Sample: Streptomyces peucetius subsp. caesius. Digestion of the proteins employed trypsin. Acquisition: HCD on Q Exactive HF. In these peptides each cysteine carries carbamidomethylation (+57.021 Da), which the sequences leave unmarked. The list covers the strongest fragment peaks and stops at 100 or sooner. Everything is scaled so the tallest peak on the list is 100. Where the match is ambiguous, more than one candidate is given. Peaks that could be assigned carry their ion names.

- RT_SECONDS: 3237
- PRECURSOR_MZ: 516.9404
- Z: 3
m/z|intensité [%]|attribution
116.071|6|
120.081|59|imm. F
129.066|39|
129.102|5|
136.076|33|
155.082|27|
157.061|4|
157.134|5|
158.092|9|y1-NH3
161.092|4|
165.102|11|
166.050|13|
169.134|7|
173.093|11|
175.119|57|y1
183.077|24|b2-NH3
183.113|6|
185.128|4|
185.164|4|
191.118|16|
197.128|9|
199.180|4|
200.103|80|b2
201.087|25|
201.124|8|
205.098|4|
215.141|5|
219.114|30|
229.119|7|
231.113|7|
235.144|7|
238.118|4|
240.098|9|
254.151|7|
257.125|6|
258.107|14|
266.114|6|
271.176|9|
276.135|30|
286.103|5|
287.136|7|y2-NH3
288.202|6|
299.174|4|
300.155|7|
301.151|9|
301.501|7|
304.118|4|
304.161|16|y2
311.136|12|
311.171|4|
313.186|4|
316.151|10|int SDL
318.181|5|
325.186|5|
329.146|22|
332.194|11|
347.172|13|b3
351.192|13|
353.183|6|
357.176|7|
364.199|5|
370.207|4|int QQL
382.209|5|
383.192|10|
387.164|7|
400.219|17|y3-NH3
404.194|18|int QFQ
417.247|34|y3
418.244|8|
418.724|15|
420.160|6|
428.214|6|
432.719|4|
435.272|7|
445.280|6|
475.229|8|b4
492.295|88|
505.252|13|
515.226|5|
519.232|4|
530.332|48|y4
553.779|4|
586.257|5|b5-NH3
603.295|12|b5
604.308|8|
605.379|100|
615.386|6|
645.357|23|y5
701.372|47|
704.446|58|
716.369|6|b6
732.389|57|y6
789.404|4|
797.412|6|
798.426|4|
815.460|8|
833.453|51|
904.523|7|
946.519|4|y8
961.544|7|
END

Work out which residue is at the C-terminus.
That is arginine (R).

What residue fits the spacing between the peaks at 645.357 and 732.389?
Gap 87.032: serine (S), residue mass 87.032.

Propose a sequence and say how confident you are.
1. AQFQQLTSDLLER	99%

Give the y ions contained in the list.
y1, y2, y3, y4, y5, y6 and y8.

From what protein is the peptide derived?
Chaperone protein DnaK (dnaK, A0ABY6IB50), residues 273 to 285.